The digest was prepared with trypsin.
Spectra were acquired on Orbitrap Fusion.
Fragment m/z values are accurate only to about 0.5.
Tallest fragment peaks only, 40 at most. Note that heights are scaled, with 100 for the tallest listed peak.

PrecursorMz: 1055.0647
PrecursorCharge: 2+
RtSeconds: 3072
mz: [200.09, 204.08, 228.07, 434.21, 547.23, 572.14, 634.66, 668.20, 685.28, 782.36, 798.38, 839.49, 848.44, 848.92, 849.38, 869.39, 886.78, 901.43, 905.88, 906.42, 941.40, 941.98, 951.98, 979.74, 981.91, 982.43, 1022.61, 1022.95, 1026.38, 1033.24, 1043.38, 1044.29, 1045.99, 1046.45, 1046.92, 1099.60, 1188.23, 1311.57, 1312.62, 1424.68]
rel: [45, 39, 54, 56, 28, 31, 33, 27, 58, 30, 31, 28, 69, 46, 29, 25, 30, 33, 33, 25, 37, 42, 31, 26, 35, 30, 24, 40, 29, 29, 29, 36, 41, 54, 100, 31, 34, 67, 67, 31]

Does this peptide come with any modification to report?
No, none to report.

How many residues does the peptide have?
It has 19 residues.

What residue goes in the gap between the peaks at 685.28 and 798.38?
A difference of 113.10 is observed; it matches leucine or isoleucine (L/I), residue mass 113.08.

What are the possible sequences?
NIADTGILPDRGPNQIWTK
How sure: high

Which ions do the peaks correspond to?
y(15)^2	848.44
y(11)	1311.57
y(11) M+1	1312.62
b(7)	685.28
y(3)	434.21
b(2)	228.07
parent-H2O^2	1046.45
a(2)	200.09
y(17)^2	941.98
b(18)^2	981.91
y(16)^2	905.88
y(12)	1424.68
b(8)	798.38
y(9)	1099.60
b(6)	572.14
y(15)-H2O^2	839.49
y(4)	547.23
b(7)-NH3	668.20
y(7)-NH3	869.39

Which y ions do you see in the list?
y3, y4, y9, y11, y12, y15, y16 and y17.